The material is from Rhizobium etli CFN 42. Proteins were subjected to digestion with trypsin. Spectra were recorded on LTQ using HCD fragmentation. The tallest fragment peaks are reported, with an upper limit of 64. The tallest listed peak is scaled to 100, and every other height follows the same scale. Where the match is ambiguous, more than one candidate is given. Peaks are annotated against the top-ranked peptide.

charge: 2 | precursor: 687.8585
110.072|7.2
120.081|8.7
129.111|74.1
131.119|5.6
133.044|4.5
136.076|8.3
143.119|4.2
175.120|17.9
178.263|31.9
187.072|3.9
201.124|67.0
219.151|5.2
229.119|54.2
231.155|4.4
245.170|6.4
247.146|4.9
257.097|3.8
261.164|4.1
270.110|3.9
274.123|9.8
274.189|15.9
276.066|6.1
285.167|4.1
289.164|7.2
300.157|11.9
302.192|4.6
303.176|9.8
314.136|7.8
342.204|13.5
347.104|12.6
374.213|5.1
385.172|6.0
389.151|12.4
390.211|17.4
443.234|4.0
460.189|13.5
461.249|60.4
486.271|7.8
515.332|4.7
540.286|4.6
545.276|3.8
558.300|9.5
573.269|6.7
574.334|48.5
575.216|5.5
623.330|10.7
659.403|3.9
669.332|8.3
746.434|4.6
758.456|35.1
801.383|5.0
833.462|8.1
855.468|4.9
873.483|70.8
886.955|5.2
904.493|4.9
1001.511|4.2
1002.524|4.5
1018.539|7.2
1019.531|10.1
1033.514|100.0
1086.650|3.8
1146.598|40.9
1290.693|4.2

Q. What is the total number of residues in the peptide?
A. It has 12 residues.

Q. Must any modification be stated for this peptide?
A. Yes, carbamidomethylation on C4.

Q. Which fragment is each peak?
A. y1 +R = 175.120, y2 +N = 289.164, y3 +T = 390.211, y4 +A = 461.249, y5 +I = 574.334, y7 +AL = 758.456, y8 +D = 873.483, y9 +C(+57.02) = 1033.514, y10 +L = 1146.598, b2 +DI = 229.119, b3 +L = 342.204, b7 = 801.383, y4-H2O = 443.234, y8-H2O = 855.468, a2 = 201.124, internal DA = 187.072, internal LC(+57.02) = 274.123, internal C(+57.02)D = 276.066, internal DAL = 300.157, internal C(+57.02)DA = 347.104, internal LC(+57.02)D = 389.151, internal LC(+57.02)DA = 460.189, C(cam) immonium = 133.044

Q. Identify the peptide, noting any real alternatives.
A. DILC(+57.02)DALIATNR (0.99)

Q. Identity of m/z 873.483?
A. The peak at m/z 873.483 is assigned to y8, which represents the last 8 residues (DALIATNR), charge 1+.

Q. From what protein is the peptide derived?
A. Aminotransferase (aspB1, Q2KCQ0), residues 301 to 312.